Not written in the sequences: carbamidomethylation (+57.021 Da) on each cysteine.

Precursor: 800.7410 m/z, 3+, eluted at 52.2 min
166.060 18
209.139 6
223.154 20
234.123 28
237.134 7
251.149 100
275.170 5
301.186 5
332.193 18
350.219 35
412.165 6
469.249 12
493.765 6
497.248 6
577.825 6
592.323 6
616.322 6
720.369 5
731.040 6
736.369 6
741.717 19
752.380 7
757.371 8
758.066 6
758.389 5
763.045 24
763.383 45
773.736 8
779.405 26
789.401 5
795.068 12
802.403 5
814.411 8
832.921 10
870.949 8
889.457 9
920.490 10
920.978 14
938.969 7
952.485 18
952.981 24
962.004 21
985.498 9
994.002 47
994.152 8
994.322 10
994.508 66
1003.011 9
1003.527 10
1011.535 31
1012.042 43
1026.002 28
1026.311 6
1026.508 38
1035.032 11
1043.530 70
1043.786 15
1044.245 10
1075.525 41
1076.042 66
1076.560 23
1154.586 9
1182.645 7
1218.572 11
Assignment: LHVM(+15.99)YIGRPVPAM(+15.99)TWFHGQK, very strong
Chemical formula: C111H166N30O26S2 | Calculated monoisotopic mass: 2399.2031 Da | Organism: Mus musculus | Measured neutral mass: 2399.201 Da | Order not fixed by the main ion series: G7-R8, P9-V10, P11-T14, Q19-K20
Ion assignments: a2+ at 223.154 | b2+ at 251.149 | y2+ at 275.170 | y3+ at 332.193 | b3+ at 350.219 | y4+ at 469.249 | b8++ at 493.765 | b4+ at 497.248 | y5+ at 616.322 | y19+++ at 763.045 | y19+++ isotope at 763.383 | parent-CH4SO+++ at 779.405 | parent-NH3+++ at 795.068 | y6+ at 802.403 | y14++ at 814.411 | y15++ at 870.949 | y16-CH4SO++ at 920.490 | y16++ at 952.485 | y16++ isotope at 952.981 | y17-CH4SO++ at 994.002 | y17-CH4SO++ isotope at 994.508 | y17++ at 1026.002 | b17-NH3++ at 1026.508 | b17++ at 1035.032 | y18++ at 1075.525 | b10+ at 1182.645 | y10+ at 1218.572

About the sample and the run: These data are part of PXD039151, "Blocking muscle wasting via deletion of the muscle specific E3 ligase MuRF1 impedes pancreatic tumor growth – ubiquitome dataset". The analysed material came from Mus musculus. Proteins were digested with trypsin. The spectra come from Orbitrap Fusion Lumos, and fragmentation was by HCD.